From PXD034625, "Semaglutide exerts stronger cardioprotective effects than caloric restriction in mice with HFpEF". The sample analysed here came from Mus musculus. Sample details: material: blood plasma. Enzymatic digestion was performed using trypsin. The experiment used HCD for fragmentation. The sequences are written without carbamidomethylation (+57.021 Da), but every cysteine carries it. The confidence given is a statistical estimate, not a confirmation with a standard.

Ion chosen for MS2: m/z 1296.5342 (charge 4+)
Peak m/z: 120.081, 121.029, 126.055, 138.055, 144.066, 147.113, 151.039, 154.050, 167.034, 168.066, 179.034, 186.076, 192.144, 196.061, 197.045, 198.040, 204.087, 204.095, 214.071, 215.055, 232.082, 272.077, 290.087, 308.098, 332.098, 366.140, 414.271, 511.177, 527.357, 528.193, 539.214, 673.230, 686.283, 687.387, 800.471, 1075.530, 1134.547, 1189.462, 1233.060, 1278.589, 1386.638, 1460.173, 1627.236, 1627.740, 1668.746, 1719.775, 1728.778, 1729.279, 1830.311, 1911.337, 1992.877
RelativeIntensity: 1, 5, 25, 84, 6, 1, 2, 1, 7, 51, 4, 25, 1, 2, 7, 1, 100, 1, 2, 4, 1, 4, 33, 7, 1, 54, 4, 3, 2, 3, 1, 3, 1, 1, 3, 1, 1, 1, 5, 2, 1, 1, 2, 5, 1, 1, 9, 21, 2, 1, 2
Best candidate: FDEFFSQGCAPGYEKN(+1929.67)STLCDLCIGPLK
Assignment confidence: probable
Molecular formula: C216H332N40O100S3; Calculated monoisotopic mass: 5182.1286 Da; Mass error: -4.0 ppm; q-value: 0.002
Annotation: 204.087 [HexNAc] | 138.055 [HexNAc fragment] | 366.140 [HexHexNAc] | 168.066 [HexNAc-2H2O] | 290.087 [NeuGc-H2O] | 186.076 [HexNAc-H2O] | 1729.279 [Y1++ isotope] | 1728.778 [Y1++] | 308.098 [NeuGc] | 144.066 [HexNAc fragment] | 1627.740 [Y0++ isotope] | 414.271 [y(4)] | 528.193 [Hex2HexNAc] | 800.471 [y(7)] | 1627.236 [Y0++] | 527.357 [y(5)] | 1830.311 [Y2++] | 1075.530 [y(9)] | 1189.462 [b(10)] | 539.214 [b(4)] | 1911.337 [Y3++] | 120.081 [imm. F] | 687.387 [y(6)] | 686.283 [b(5)] | 147.113 [y(1)]